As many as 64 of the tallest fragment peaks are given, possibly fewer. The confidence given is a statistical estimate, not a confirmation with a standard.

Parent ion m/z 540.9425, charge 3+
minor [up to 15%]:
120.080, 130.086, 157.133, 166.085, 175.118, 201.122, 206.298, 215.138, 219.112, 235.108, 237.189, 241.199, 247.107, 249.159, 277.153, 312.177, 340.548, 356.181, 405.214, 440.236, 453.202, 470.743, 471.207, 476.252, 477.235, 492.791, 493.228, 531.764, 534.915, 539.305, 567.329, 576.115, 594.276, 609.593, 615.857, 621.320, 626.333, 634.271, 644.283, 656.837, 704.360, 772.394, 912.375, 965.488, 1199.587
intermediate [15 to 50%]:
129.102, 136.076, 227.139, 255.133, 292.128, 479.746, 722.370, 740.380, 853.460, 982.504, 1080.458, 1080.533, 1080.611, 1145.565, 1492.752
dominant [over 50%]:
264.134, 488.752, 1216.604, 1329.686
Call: [Carbamidomethyl]-AYIAYELNSVQHR, 65%
Fragment ions: 136.08 -> immonium Y; 175.12 -> y1; 235.11 -> AY internal; 249.16 -> YI-CO internal; 264.13 -> a2; 277.15 -> YI internal; 292.13 -> b2; 312.18 -> y2; 405.21 -> b3; 440.24 -> y3; 476.25 -> b4; 477.24 -> IAYE internal; 539.31 -> y4; 626.33 -> y5; 656.84 -> y11-NH3++; 722.37 -> y6-H2O; 740.38 -> y6; 853.46 -> y7; 982.50 -> y8; 1145.57 -> y9; 1199.59 -> y10-NH3; 1216.60 -> y10; 1329.69 -> y11; 1492.75 -> y12

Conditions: Taxon: Mus musculus. Recorded for this sample: material: CD4+ effector T cells; extract: Strep-Tactin affinity purification of PD-1 complexes. Protease used: trypsin. The instrument used was Orbitrap Fusion Lumos. Fragment m/z values are singly charged equivalents where a charge could be assigned, and as recorded otherwise.